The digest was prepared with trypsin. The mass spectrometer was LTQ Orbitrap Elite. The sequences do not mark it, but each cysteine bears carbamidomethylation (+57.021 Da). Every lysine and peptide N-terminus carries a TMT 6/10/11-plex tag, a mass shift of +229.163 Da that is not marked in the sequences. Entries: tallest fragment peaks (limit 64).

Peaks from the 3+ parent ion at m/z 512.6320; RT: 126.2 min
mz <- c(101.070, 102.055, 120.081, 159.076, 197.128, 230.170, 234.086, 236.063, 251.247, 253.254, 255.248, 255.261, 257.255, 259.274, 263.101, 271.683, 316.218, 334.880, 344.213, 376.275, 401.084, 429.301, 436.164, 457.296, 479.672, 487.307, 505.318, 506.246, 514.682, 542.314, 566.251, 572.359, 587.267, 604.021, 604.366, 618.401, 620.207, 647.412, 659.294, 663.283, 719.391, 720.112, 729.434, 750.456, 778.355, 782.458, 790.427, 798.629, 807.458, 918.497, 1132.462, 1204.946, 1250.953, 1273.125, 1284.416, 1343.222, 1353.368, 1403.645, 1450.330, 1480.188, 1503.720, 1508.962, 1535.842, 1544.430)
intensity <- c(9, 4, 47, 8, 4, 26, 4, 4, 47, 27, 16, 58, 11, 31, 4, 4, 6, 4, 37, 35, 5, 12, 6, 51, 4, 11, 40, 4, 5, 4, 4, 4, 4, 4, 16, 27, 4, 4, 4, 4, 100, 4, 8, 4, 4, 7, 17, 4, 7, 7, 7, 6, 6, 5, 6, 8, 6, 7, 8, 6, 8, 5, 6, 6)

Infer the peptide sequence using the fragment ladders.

The precursor, m/z 512.6320 with charge state 3+, has neutral mass 1534.874 Da.

y ladder from the C-terminus, baseline water + proton = 19.018:
y1 376.275: +357.257 = K(+229.16)
y2 505.318: +129.043 = E
y3 618.401: +113.083 = L/I
Between the last y ion and the whole peptide (MH+): 917.48 = a gap, left open

b ions in order from the N-terminus, measured from a proton (1.007):
b1 344.213: +343.206 = N with the terminal +229.16
b2 457.296: +113.083 = L/I
b3 604.366: +147.070 = F
b4 719.391: +115.025 = D
b5 790.427: +71.036 = A

b 790.427 plus y 618.401 differs from the neutral mass plus two protons by 128.06 = Q

Sequence matched: NLFDAQLEK (theoretical mass 1534.876 Da). Note that the steps do not separate L from I.

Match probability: 99%
Ion assignments:
101.070	imm(Q)
102.055	imm(E)
120.081	imm(F)
230.170	tag ion
263.101	internal-FD
316.218	a1
344.213	b1
376.275	y1
429.301	a2
457.296	b2
487.307	y2-H2O
505.318	y2
604.366	b3
618.401	y3
719.391	b4
729.434	y4-NH3
790.427	b5